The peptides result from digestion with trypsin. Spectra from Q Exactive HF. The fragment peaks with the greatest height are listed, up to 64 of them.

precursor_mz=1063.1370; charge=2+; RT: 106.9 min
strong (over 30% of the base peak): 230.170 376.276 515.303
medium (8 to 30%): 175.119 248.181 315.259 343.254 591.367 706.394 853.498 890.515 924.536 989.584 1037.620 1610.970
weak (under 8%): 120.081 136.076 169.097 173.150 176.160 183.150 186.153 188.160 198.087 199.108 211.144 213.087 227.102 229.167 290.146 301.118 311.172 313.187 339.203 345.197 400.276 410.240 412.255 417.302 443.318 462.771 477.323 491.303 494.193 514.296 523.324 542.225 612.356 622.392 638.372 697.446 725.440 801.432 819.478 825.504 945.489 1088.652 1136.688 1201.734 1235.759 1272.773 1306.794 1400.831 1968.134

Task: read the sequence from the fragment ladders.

The precursor ion (m/z 1063.1370, charge 2+) has a neutral mass of 2124.259 Da.

y ladder as read from the C-terminus, with water plus a proton (19.018) as the base:
y1 376.276: +357.258 = K(+229.16)
y2 477.323: +101.047 = T
y3 591.367: +114.044 = N
y4 706.394: +115.027 = D
y5 819.478: +113.084 = L/I
y6 890.515: +71.037 = A
y7 989.584: +99.069 = V
y8 1088.652: +99.068 = V
y9 1201.734: +113.082 = L/I
y10 1272.773: +71.039 = A
y11 1400.831: +128.058 = Q
y13 1610.970: +210.139 = a gap, perhaps L/I + P
From: last y ion; to: whole peptide (MH+); difference: 514.30 = a gap, perhaps E + R, or V + W, after taking off the terminal +229.16

b fragments, read from the N-terminus, starting with one proton (1.007):
b1 343.254: +342.247 = L/I with the terminal +229.16
b2 400.276: +57.022 = G
b3 515.303: +115.027 = D
b4 612.356: +97.053 = P
b5 725.440: +113.084 = L/I
b6 853.498: +128.058 = Q
b7 924.536: +71.038 = A
b8 1037.620: +113.084 = L/I
b9 1136.688: +99.068 = V
b10 1235.759: +99.071 = V
b11 1306.794: +71.035 = A

The peptide assignment is (tmt)-IGDPIQALVVAIDNTK(tmt), for which the calculated mass is 2124.256 Da. The mass differences alone cannot distinguish L from I.

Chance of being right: 99%
Fragment assignments:
* 376.276 = y1+ +K(tmt)
* 477.323 = y2+ +T
* 591.367 = y3+ +N
* 706.394 = y4+ +D
* 819.478 = y5+ +I
* 890.515 = y6+ +A
* 989.584 = y7+ +V
* 1088.652 = y8+ +V
* 1201.734 = y9+ +L
* 1272.773 = y10+ +A
* 1400.831 = y11+ +Q
* 1610.970 = y13+ +PI
* 343.254 = b1+ +(tmt)-I
* 400.276 = b2+ +G
* 515.303 = b3+ +D
* 612.356 = b4+ +P
* 725.440 = b5+ +I
* 853.498 = b6+ +Q
* 924.536 = b7+ +A
* 1037.620 = b8+ +L
* 1136.688 = b9+ +V
* 1235.759 = b10+ +V
* 1306.794 = b11+ +A
* 315.259 = a1+
* 697.446 = a5+
* 825.504 = a6+
* 183.150 = PI-CO internal
* 211.144 = PI internal
* 213.087 = DP internal
* 313.187 = IQA internal
* 339.203 = PIQ internal
* 410.240 = PIQA internal
* 412.255 = QALV internal
* 523.324 = PIQAL internal
* 622.392 = PIQALV internal
* 230.170 = whole tag